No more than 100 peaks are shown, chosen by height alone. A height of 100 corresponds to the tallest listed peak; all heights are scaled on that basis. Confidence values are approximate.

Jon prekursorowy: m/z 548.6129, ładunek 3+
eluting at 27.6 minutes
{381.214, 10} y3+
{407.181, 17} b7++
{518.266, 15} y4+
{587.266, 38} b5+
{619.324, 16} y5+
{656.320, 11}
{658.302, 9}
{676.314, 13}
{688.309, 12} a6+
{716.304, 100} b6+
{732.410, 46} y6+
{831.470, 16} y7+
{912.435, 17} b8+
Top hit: MRPSDEPVLTHSFK [0.99]
Calculated mass: 1642.8137 Da
Precursor error: +1.9 ppm
Backbone bonds with an ion: 7 of 13
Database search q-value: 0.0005
Observed mass: 1642.817 Da
Residues the ladder does not order: M1-D5, S12-K14

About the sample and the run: Sampled organism(s): Arabidopsis thaliana. Experimental condition: strain: Col-0; time: 2.5 weeks growth; medium: soil, 16 hour photoperiod. Proteins were digested with trypsin. Spectrometer: Q Exactive.